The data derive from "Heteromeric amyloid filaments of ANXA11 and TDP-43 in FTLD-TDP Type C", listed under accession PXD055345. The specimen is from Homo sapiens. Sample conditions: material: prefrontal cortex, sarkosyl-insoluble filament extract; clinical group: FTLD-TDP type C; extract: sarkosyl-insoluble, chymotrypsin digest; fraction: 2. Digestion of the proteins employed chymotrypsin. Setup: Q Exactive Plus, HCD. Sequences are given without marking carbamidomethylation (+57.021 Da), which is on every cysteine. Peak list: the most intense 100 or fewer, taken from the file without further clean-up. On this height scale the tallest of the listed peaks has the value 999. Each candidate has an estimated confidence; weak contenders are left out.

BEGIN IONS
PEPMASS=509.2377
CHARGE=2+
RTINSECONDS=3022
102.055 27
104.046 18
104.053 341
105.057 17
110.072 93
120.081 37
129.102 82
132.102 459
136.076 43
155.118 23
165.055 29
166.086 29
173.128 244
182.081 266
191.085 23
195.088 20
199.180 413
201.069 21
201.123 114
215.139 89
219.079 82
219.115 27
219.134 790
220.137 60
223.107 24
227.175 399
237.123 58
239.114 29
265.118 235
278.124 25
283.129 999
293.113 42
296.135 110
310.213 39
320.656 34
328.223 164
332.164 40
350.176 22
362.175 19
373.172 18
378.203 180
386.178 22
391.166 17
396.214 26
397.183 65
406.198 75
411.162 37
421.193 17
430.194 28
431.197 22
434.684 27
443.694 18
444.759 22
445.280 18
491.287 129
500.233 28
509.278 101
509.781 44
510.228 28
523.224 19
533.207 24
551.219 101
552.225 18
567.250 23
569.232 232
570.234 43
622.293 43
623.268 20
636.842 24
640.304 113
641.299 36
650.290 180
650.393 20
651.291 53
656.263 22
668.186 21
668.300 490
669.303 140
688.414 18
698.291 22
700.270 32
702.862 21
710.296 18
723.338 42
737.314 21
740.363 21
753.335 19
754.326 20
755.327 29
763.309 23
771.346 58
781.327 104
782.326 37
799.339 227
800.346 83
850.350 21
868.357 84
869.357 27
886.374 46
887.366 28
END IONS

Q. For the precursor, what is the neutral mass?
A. Computed: 1016.461 Da. Method: (m/z − 1.00728) × 2.

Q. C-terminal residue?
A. That is leucine or isoleucine (L/I).

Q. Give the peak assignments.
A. immonium M = 104.05; immonium M+i = 105.06; immonium H = 110.07; y1 = 132.10; internal MS-CO = 191.09; internal GH = 195.09; internal MS-H2O = 201.07; y2-H2O = 201.12; internal MS = 219.08; y2 = 219.13; y2+i = 220.14; internal HT = 239.11; b3-H2O = 278.12; b3 = 296.14; y3-H2O = 332.16; y3 = 350.18; internal TGDV = 373.17; b8-H2O(2+) = 391.17; b4 = 397.18; internal HTGD = 411.16; y8-H2O(2+) = 421.19; b9-H2O(2+) = 434.68; b9(2+) = 443.69; precursor-H2O(2+) = 500.23; b6-H2O = 551.22; b6-H2O+i = 552.23; b6 = 569.23; b6+i = 570.23; a7 = 640.30; b7-H2O = 650.29; b7-H2O+i = 651.29; b7 = 668.30; b7+i = 669.30; a8 = 771.35; b8-H2O = 781.33; b8-H2O+i = 782.33; b8 = 799.34; b8+i = 800.35; b9-H2O = 868.36; b9-H2O+i = 869.36; b9 = 886.37

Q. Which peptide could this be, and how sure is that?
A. TGHTGDVMSL 0.99

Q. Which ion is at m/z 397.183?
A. The ion b4 accounts for m/z 397.183: the first 4 residues (TGHT), charge 1+.

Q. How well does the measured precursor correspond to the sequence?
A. The deviation from the calculated m/z of 509.2371 is +1.1 ppm.

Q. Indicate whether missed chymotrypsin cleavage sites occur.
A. None.